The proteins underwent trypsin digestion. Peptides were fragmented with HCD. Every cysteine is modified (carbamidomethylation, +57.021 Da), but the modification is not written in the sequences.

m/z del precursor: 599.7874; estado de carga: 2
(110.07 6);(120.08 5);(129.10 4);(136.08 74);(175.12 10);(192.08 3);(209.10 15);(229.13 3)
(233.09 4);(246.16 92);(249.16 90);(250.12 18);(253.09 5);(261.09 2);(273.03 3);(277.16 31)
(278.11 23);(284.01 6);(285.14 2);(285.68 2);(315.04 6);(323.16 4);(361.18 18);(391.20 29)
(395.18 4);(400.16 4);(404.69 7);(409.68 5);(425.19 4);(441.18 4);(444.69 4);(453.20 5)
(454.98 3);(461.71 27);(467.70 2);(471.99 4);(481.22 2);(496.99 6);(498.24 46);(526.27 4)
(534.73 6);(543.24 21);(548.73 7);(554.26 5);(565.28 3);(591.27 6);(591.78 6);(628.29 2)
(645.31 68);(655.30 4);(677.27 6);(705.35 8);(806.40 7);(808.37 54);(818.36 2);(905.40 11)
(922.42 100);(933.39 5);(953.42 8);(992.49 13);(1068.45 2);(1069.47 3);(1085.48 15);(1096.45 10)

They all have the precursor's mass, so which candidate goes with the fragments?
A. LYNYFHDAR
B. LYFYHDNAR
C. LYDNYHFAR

A

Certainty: 99%
Marked peaks: 175.12 [y1], 246.16 [y2], 361.18 [y3], 498.24 [y4], 645.31 [y5], 323.16 [y5++], 808.37 [y6], 404.69 [y6++], 922.42 [y7], 461.71 [y7++], 1085.48 [y8], 543.24 [y8++], 277.16 [b2], 391.20 [b3], 554.26 [b4], 953.42 [b7], 229.13 [y2-NH3], 481.22 [y4-NH3], 905.40 [y7-NH3], 453.20 [y7-NH3++], 1068.45 [y8-NH3], 534.73 [y8-NH3++], 249.16 [a2], 526.27 [a4], 591.27 [precursor-NH3++], 250.12 [internal YN-CO], 253.09 [internal HD], 278.11 [internal YN], 285.14 [internal FH], 400.16 [internal FHD], 425.19 [internal NYF], 441.18 [internal YNY], 110.07 [H immonium], 120.08 [F immonium], 136.08 [Y immonium]